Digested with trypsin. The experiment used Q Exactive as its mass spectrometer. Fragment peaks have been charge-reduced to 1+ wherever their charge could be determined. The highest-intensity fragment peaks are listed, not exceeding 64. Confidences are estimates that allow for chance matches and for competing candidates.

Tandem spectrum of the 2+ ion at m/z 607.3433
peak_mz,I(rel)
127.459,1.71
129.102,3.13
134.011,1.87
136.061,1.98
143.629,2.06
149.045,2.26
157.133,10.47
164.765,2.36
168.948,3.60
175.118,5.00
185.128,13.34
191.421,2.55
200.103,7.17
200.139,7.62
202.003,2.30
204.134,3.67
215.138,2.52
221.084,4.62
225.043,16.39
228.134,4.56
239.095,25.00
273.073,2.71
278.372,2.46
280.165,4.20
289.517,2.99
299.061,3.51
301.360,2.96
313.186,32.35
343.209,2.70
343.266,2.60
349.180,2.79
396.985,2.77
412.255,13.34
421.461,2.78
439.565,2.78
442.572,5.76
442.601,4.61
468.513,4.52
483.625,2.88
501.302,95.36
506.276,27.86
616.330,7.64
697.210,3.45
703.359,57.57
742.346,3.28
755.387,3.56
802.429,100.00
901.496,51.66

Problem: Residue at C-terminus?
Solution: K, lysine.

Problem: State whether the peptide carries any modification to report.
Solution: Nope.

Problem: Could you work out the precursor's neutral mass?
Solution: 1212.672 Da, obtained as 2 × (m/z − 1.00728).

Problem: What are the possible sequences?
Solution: LAQVVSDPSLGK
Chance of being right: 0.99

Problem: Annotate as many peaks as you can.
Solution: {"y8": 802.43, "y5": 501.30, "y7": 703.36, "y9": 901.50, "b3": 313.19, "y10-H2O^2": 506.28, "b2": 185.13, "b4": 412.26, "a2": 157.13, "y6": 616.33, "int QV-CO": 200.14, "int AQ": 200.10, "int QV": 228.13, "y2": 204.13, "y1-H2O": 129.10}